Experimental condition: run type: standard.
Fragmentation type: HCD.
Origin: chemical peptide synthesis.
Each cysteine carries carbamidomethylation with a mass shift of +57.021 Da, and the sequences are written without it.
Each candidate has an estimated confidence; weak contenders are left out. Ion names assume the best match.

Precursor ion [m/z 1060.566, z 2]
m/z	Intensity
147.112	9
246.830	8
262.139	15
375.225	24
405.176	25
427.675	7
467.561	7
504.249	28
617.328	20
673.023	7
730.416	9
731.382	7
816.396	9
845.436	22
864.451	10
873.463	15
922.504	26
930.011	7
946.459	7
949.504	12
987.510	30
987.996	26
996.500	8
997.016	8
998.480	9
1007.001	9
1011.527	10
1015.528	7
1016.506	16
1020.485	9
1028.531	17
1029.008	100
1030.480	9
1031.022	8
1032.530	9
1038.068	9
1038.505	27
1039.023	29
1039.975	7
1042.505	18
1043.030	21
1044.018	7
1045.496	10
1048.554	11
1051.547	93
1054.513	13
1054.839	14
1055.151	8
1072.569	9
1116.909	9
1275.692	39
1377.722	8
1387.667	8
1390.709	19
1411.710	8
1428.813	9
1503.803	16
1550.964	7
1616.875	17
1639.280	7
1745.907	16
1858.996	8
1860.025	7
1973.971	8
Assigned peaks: 147.11 [y1+ +K] | 262.14 [y2+ +D] | 375.23 [y3+ +L] | 949.50 [y8+] | 1048.55 [y9+ +V] | 1275.69 [y11+ +NI] | 1390.71 [y12+ +D] | 1503.80 [y13+ +L] | 922.50 [y16++ +QVI] | 405.18 [b3+ +FEQ] | 504.25 [b4+ +V] | 617.33 [b5+ +I] | 730.42 [b6+ +L] | 845.44 [b7+ +D] | 1072.57 [b9+ +NI] | 1616.88 [b14+] | 1745.91 [b15+ +E] | 873.46 [b15++] | 1859.00 [b16+ +L] | 930.01 [b16++] | 987.51 [b17++ +D] | 864.45 [b15-H2O++] | 1051.55 [prec-H2O++]
Call: FEQVILDNIVTRSTELDK (0.99)
Mods: none | Elemental formula: C93H154N24O32 | Theoretical neutral mass: 2119.1161 Da | Cleavages seen: 12 of 17 | Residues whose order the peaks leave open: F1-E2, N8-I9, T11-T14